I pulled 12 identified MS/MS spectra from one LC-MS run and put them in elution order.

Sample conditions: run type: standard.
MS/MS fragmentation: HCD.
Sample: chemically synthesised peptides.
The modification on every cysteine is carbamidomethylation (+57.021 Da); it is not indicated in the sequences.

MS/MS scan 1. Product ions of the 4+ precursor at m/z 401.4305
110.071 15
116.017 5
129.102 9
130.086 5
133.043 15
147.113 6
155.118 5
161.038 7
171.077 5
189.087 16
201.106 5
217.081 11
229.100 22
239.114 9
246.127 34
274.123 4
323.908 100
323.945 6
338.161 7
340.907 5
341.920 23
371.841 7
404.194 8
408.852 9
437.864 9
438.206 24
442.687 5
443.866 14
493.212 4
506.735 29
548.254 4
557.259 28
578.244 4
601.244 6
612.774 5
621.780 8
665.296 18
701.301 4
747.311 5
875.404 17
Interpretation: CLSETHGEREPCK, probability 99%
Elemental formula: C63H103N21O24S2
Precursor mass error: +0.2 ppm
Backbone bonds with an ion: 7 of 12
Ion assignments: 110.071 immonium H, 129.102 y1-H2O, 130.086 y1-NH3, 133.043 a1, 147.113 y1, 189.087 internal SE-CO, 217.081 internal SE, 239.114 internal TH, 246.127 a2, 274.123 b2, 338.161 y8^3+, 371.841 y9^3+, 404.194 y3, 438.206 y7^2+, 443.866 y11^3+, 506.735 y8^2+, 548.254 y9-H2O^2+, 557.259 y9^2+, 612.774 y10-H2O^2+, 621.780 y10^2+, 665.296 y11^2+, 875.404 y7

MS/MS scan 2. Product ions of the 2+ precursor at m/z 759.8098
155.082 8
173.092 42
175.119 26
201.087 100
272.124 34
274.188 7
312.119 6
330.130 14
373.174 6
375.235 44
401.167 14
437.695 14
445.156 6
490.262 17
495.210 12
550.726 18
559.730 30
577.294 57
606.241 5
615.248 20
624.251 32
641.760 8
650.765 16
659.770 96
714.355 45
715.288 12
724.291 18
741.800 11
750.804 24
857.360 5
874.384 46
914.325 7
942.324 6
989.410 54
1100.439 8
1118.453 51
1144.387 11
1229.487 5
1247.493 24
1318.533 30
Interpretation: AEAEEDCHSDTVR, probability 99%
Elemental formula: C58H91N19O27S
Precursor mass error: -0.1 ppm
Backbone bonds with an ion: 12 of 12
Ion assignments: 173.092 a2, 175.119 y1, 201.087 b2, 272.124 b3, 274.188 y2, 312.119 internal EAE-H2O, 330.130 internal EAE, 373.174 a4, 375.235 y3, 401.167 b4, 437.695 y7^2+, 445.156 internal AEED, 490.262 y4, 495.210 y8^2+, 550.726 y9-H2O^2+, 559.730 y9^2+, 577.294 y5, 615.248 y10-H2O^2+, 624.251 y10^2+, 650.765 y11-H2O^2+, 659.770 y11^2+, 714.355 y6, 715.288 y12-H2O^2+, 724.291 y12^2+, 750.804 prec-H2O^2+, 857.360 y7-NH3, 874.384 y7, 914.325 a8, 942.324 b8, 989.410 y8, 1100.439 y9-H2O, 1118.453 y9, 1144.387 b10, 1229.487 y10-H2O, 1247.493 y10, 1318.533 y11

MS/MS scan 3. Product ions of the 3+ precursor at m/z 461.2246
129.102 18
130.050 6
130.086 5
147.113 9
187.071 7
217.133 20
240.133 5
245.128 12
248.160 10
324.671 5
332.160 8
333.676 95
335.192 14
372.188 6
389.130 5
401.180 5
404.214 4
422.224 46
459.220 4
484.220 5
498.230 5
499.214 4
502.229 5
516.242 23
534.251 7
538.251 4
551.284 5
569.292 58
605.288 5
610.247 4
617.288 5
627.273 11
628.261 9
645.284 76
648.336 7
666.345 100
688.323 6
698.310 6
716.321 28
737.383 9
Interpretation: KQDSGEAPFSSTK, probability 99%
Elemental formula: C58H92N16O23
Precursor mass error: -0.1 ppm
Backbone bonds with an ion: 10 of 12
Ion assignments: 129.102 y1-H2O, 130.086 y1-NH3, 147.113 y1, 187.071 internal GE, 217.133 internal PF-CO, 240.133 b2-NH3, 245.128 internal PF, 248.160 y2, 324.671 y6-H2O^2+, 332.160 internal PFS, 333.676 y6^2+, 335.192 y3, 372.188 b3, 389.130 internal DSGE, 404.214 y4-H2O, 422.224 y4, 459.220 b4, 498.230 b5-H2O, 499.214 b5-NH3, 516.242 b5, 551.284 y5-H2O, 569.292 y5, 617.288 a6, 627.273 b6-H2O, 628.261 b6-NH3, 645.284 b6, 648.336 y6-H2O, 666.345 y6, 688.323 a7, 698.310 b7-H2O, 716.321 b7, 737.383 y7

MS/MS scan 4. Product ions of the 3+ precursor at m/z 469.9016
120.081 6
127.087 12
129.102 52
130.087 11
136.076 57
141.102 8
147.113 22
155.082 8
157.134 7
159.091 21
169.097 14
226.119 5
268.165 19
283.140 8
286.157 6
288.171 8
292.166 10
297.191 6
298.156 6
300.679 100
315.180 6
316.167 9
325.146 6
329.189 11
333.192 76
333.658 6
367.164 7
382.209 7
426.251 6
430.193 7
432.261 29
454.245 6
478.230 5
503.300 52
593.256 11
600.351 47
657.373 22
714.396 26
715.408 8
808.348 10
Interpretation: YKEGDTGGPAVWK, probability 99%
Elemental formula: C64H94N16O20
Precursor mass error: -0.0 ppm
Backbone bonds with an ion: 10 of 12
Ion assignments: 127.087 internal GP-CO, 129.102 y1-H2O, 130.087 y1-NH3, 136.076 immonium Y, 141.102 internal PA-CO, 147.113 y1, 155.082 internal GP, 159.091 immonium W, 169.097 internal PA, 226.119 internal GPA, 268.165 internal PAV, 283.140 internal GGPA, 286.157 internal VW, 292.166 b2, 300.679 y5^2+, 315.180 y2-H2O, 316.167 y2-NH3, 329.189 y6^2+, 333.192 y2, 367.164 b7-H2O^2+, 430.193 internal KEGD, 432.261 y3, 454.245 internal PAVW, 478.230 b4, 503.300 y4, 593.256 b5, 600.351 y5, 657.373 y6, 714.396 y7, 808.348 b8

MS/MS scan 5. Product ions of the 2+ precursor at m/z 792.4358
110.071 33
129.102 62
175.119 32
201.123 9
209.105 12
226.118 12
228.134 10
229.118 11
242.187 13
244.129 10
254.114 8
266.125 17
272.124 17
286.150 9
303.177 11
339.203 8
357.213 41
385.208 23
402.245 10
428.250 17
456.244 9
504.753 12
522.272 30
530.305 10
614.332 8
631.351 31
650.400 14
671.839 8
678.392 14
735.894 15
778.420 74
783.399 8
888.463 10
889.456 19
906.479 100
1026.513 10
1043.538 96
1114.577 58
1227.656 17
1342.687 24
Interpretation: IKDLAHQFTQVQR, probability 99%
Elemental formula: C70H114N22O20
Precursor mass error: -0.6 ppm
Backbone bonds with an ion: 12 of 12
Ion assignments: 110.071 immonium H, 175.119 y1, 201.123 internal DL-CO, 209.105 internal AH, 228.134 internal QV, 229.118 internal DL, 242.187 b2, 244.129 internal KD, 266.125 internal HQ, 286.150 y2-NH3, 303.177 y2, 339.203 b3-H2O, 357.213 b3, 402.245 y3, 428.250 internal KDLA, 522.272 y8^2+, 530.305 y4, 614.332 y10^2+, 631.351 y5, 650.400 a6, 678.392 b6, 735.894 y12^2+, 778.420 y6, 888.463 y7-H2O, 889.456 y7-NH3, 906.479 y7, 1026.513 y8-NH3, 1043.538 y8, 1114.577 y9, 1227.656 y10, 1342.687 y11

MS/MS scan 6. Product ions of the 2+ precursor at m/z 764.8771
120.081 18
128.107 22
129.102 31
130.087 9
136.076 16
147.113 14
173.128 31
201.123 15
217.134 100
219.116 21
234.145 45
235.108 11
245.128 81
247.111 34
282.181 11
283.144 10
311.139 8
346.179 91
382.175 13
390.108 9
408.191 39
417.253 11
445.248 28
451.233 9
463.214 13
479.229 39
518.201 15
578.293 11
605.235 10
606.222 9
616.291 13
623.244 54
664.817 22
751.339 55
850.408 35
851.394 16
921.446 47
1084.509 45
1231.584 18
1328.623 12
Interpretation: VTPFYAVKCNDSK, probability 99%
Elemental formula: C68H105N17O21S
Precursor mass error: +0.3 ppm
Backbone bonds with an ion: 10 of 12
Ion assignments: 120.081 immonium F, 129.102 y1-H2O, 130.087 y1-NH3, 136.076 immonium Y, 147.113 y1, 173.128 a2, 201.123 b2, 217.134 internal PF-CO, 234.145 y2, 235.108 internal YA, 245.128 internal PF, 283.144 internal FY-CO, 311.139 internal FY, 382.175 internal FYA, 390.108 internal CND, 408.191 internal PFY, 445.248 b4, 463.214 y4, 479.229 internal PFYA, 518.201 internal KCND, 578.293 internal PFYAV, 605.235 y5-H2O, 606.222 y5-NH3, 616.291 y10^2+, 623.244 y5, 664.817 y11^2+, 751.339 y6, 850.408 y7, 921.446 y8, 1084.509 y9, 1231.584 y10, 1328.623 y11

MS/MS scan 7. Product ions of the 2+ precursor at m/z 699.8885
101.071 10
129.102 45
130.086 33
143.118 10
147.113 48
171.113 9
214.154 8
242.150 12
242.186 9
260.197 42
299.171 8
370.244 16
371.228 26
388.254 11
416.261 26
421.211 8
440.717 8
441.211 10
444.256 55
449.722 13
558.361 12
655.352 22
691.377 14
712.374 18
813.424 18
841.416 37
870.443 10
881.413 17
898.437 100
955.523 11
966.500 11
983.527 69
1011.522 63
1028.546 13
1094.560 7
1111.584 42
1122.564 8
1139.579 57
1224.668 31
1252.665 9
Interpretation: RSSLPNGEGLQLK, probability 99%
Elemental formula: C59H103N19O20
Precursor mass error: -0.2 ppm
Backbone bonds with an ion: 8 of 12
Ion assignments: 101.071 immonium Q, 129.102 y1-H2O, 130.086 y1-NH3, 143.118 internal GL-CO, 147.113 y1, 171.113 internal GL, 214.154 internal LQ-CO, 242.150 internal LQ, 242.186 y2-H2O, 260.197 y2, 299.171 internal GLQ, 370.244 y3-H2O, 371.228 y3-NH3, 388.254 y3, 416.261 a4, 421.211 b8^2+, 440.717 b9-H2O^2+, 441.211 b9-NH3^2+, 444.256 b4, 449.722 b9^2+, 558.361 y5, 655.352 b6, 691.377 prec-NH3^2+, 712.374 b7, 813.424 a8, 841.416 b8, 870.443 a9, 881.413 b9-NH3, 898.437 b9, 955.523 y9, 983.527 a10, 1011.522 b10, 1111.584 a11, 1122.564 b11-NH3, 1139.579 b11, 1224.668 y12-H2O, 1252.665 b12

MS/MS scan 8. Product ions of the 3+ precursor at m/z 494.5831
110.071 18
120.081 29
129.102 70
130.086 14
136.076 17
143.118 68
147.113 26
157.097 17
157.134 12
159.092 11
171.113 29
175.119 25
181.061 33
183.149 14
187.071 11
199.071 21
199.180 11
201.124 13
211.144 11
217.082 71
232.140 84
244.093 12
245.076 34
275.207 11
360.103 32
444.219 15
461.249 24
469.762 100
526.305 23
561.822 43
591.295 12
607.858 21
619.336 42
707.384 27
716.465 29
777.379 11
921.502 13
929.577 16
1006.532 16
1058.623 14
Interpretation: DEDALPLQRPDGR, probability 99%
Elemental formula: C61H100N20O23
Precursor mass error: +0.3 ppm
Backbone bonds with an ion: 7 of 12
Ion assignments: 175.119 y1, 183.149 internal LP-CO, 187.071 internal DA, 211.144 internal LP, 217.082 a2, 232.140 y2, 245.076 b2, 360.103 b3, 444.219 y4, 461.249 y8-NH3^2+, 469.762 y8^2+, 526.305 y9^2+, 561.822 y10^2+, 619.336 y11^2+, 707.384 internal PLQRPD

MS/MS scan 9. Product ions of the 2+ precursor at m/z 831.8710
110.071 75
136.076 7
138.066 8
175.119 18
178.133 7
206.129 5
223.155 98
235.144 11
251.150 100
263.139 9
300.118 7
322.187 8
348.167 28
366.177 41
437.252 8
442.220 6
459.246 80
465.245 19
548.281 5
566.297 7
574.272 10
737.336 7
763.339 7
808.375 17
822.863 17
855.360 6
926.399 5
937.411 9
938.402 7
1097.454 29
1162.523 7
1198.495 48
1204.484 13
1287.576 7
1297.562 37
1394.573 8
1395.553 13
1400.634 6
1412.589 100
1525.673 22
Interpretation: HLDVTCEAYDHFR, probability 99%
Elemental formula: C72H103N21O23S
Precursor mass error: +1.1 ppm
Backbone bonds with an ion: 12 of 12
Ion assignments: 110.071 immonium H, 136.076 immonium Y, 175.119 y1, 223.155 a2, 251.150 b2, 322.187 y2, 348.167 b3-H2O, 366.177 b3, 437.252 a4, 442.220 y3-NH3, 459.246 y3, 465.245 b4, 548.281 b5-H2O, 566.297 b5, 574.272 y4, 737.336 y5, 763.339 y12^2+, 808.375 y6, 822.863 prec-H2O^2+, 855.360 b7, 926.399 b8, 937.411 y7, 1097.454 y8, 1198.495 y9, 1204.484 b10, 1297.562 y10, 1394.573 y11-H2O, 1395.553 y11-NH3, 1412.589 y11, 1525.673 y12

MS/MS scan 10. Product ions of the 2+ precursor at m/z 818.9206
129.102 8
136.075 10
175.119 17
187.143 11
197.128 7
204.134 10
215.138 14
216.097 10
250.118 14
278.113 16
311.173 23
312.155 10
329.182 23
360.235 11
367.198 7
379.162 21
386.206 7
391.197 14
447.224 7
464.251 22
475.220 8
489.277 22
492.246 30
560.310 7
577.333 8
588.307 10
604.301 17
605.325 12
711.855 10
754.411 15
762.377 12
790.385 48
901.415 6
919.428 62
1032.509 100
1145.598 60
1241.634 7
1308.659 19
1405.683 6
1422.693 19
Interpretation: ITNYLLEWDEGKR, probability 99%
Elemental formula: C74H113N19O23
Precursor mass error: +0.6 ppm
Backbone bonds with an ion: 11 of 12
Ion assignments: 136.075 immonium Y, 175.119 y1, 187.143 a2, 197.128 b2-H2O, 215.138 b2, 216.097 internal TN, 250.118 internal NY-CO, 278.113 internal NY, 311.173 b3-H2O, 312.155 b3-NH3, 329.182 b3, 360.235 y3, 379.162 internal TNY, 391.197 internal NYL, 464.251 a4, 475.220 b4-NH3, 489.277 y4, 492.246 b4, 577.333 a5, 588.307 b5-NH3, 604.301 y5, 605.325 b5, 711.855 y11^2+, 762.377 y12^2+, 790.385 y6, 901.415 y7-H2O, 919.428 y7, 1032.509 y8, 1145.598 y9, 1308.659 y10, 1405.683 y11-NH3, 1422.693 y11

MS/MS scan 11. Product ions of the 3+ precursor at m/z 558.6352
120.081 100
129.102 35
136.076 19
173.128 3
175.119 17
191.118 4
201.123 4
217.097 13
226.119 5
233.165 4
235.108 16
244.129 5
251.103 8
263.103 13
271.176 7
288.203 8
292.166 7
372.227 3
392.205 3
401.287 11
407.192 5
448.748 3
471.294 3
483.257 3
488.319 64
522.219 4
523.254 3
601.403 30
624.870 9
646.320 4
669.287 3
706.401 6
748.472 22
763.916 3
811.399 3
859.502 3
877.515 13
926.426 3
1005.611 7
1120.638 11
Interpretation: FDYKDKEFLSLLR, probability 99%
Elemental formula: C79H120N18O22
Precursor mass error: +0.8 ppm
Backbone bonds with an ion: 12 of 12
Ion assignments: 120.081 immonium F, 136.076 immonium Y, 173.128 internal LS-CO, 175.119 y1, 201.123 internal LS, 235.108 a2, 244.129 internal KD, 263.103 b2, 271.176 y2-NH3, 288.203 y2, 292.166 internal YK, 372.227 internal KDK, 401.287 y3, 407.192 internal DYK, 471.294 y4-NH3, 488.319 y4, 522.219 internal DYKD, 601.403 y5, 624.870 y10^2+, 669.287 b5, 706.401 y11^2+, 748.472 y6, 763.916 y12^2+, 859.502 y7-H2O, 877.515 y7, 926.426 b7, 1005.611 y8, 1120.638 y9

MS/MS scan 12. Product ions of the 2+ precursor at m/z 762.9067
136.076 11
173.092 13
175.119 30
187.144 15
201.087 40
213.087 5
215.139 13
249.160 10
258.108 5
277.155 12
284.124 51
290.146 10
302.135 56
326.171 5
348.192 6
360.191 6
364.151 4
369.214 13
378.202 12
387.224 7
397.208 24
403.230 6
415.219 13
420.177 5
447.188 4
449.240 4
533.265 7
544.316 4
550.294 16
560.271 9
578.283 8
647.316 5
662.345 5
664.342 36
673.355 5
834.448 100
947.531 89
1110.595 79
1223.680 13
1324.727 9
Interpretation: AETLYLAVNFLDR, probability 99%
Elemental formula: C70H109N17O21
Precursor mass error: +0.3 ppm
Backbone bonds with an ion: 10 of 12
Ion assignments: 136.076 immonium Y, 173.092 a2, 175.119 y1, 187.144 internal TL-CO, 201.087 b2, 215.139 internal TL, 249.160 internal LY-CO, 277.155 internal LY, 284.124 b3-H2O, 290.146 y2, 302.135 b3, 348.192 internal YLA, 360.191 internal TLY-H2O, 378.202 internal TLY, 387.224 a4, 397.208 b4-H2O, 403.230 y3, 415.219 b4, 550.294 y4, 560.271 b5-H2O, 578.283 b5, 647.316 y5-NH3, 664.342 y5, 673.355 b6-H2O, 834.448 y7, 947.531 y8, 1110.595 y9, 1223.680 y10, 1324.727 y11